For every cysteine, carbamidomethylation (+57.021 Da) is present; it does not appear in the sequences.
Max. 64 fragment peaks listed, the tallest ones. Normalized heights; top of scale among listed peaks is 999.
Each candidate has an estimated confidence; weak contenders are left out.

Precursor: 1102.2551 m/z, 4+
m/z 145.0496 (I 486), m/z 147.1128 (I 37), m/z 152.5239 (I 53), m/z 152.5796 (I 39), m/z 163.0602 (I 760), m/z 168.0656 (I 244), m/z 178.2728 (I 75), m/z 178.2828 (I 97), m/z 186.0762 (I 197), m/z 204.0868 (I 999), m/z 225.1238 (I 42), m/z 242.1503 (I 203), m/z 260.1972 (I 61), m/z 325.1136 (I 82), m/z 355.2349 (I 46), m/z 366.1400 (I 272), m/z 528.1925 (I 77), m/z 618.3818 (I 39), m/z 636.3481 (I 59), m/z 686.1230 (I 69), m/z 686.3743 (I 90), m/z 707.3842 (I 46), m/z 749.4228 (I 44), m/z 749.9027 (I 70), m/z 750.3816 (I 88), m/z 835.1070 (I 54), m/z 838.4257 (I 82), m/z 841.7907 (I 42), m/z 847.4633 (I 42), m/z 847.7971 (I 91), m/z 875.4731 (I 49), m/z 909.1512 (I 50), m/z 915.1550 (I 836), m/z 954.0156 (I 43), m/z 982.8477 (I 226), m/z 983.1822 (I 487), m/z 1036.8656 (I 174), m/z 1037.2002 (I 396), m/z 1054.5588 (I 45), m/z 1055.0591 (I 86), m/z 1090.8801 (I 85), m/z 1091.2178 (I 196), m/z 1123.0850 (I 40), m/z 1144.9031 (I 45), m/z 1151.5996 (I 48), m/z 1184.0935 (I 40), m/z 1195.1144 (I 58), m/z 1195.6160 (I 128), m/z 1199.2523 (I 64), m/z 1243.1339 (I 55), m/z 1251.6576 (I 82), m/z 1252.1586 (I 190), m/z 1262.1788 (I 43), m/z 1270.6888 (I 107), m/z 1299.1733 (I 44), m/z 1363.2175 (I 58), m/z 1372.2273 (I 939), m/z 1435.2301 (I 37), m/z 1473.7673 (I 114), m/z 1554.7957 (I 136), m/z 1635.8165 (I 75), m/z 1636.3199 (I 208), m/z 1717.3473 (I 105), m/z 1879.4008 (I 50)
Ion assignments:
147.1128: y1
168.0656: ox HexNAc-2H2O
186.0762: ox HexNAc-H2O
204.0868: ox HexNAc
225.1238: b2-NH3
242.1503: b2
260.1972: y2
355.2349: b3
366.1400: ox HexHexNAc
528.1925: ox Hex2HexNAc
618.3818: y6
636.3481: b6
707.3842: b7
749.4228: y7
838.4257: b8
847.4633: Y0 3+
847.7971: Y0 3+ isotope
915.1550: Y1 3+
982.8477: Y2 3+
983.1822: Y2 3+ isotope
1036.8656: Y3 3+
1037.2002: Y3 3+ isotope
1090.8801: Y4 3+
1091.2178: Y4 3+ isotope
1144.9031: Y5 3+
1270.6888: Y0 2+
1372.2273: Y1 2+
1473.7673: Y2 2+
1554.7957: Y3 2+
1635.8165: Y4 2+
1636.3199: Y4 2+ isotope
Assignment: LQLSGHAMPRLAVTN(+1864.63)TTMTGTVLK selected as M+1 (confidence 0.90)
Mods: an N-glycan of composition HexNAc2Hex9 on N15
Intensity explained: 67%
Bond coverage: 9 of 23
Source protein: Stromal interaction molecule 1 (STIM1, Q13586)
Neutral mass: 4404.991 Da (M+1 peak)
Residues the ladder does not order: L1-Q2, S4-H6, P9-T17, T19-V22

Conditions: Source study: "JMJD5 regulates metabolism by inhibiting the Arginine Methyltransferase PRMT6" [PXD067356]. Species in the dataset: Homo sapiens and Mus musculus. Conditions of this sample: genotype: JMJD5 catalytically dead mutant. Proteolysis: trypsin. Acquisition details: instrument Orbitrap Fusion Lumos, fragmentation HCD.